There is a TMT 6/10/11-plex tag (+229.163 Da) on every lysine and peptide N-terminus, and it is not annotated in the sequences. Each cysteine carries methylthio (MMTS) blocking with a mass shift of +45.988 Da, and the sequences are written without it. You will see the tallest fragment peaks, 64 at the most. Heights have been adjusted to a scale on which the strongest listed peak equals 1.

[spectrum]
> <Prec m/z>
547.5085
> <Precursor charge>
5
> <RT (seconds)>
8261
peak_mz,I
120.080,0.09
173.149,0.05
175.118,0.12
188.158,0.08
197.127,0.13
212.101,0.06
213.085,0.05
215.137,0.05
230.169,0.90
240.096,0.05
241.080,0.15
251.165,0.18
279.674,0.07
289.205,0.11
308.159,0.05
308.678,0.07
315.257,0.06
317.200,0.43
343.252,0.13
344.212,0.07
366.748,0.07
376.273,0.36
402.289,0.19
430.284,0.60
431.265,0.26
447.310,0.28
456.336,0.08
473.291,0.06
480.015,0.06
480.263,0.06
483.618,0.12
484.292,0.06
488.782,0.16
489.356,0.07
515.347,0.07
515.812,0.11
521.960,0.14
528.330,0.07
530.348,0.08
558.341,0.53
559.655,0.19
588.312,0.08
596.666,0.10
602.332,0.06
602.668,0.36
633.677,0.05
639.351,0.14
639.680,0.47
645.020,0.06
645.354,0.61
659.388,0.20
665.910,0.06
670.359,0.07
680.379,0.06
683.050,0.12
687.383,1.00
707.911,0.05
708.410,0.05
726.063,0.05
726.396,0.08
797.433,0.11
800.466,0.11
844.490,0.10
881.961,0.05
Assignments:
cleaved tag: 230.169
a1: 289.205
b1: 317.200
y4++: 366.748
y1: 376.273
a2: 402.289
b2: 430.284
y5++: 431.265
internal DK: 473.291
y8+++: 483.618
y6++: 488.782
y2-NH3: 515.347
y9+++: 521.960
a3: 530.348
b3: 558.341
y10+++: 559.655
internal DKD: 588.312
y11+++: 602.668
y12+++: 645.354
a4: 659.388
b4-NH3: 670.359
y13+++: 683.050
b4: 687.383
y14+++: 726.063
y14+++ iso1: 726.396
b5: 800.466
Peptide matches:
* SIQEIQELDKDDESLRK (prob. 99%)
Modifications: only the fixed ones
Theoretical neutral mass: 2732.5165 Da
Cleavages seen: 13 of 16
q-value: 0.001
Order not fixed by the main ion series: K10-D11, S14-R16

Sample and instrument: Organisms in this study: Mus musculus and Rattus norvegicus. Enzyme used for proteolysis: trypsin. What were the spectra measured on? Q Exactive HF.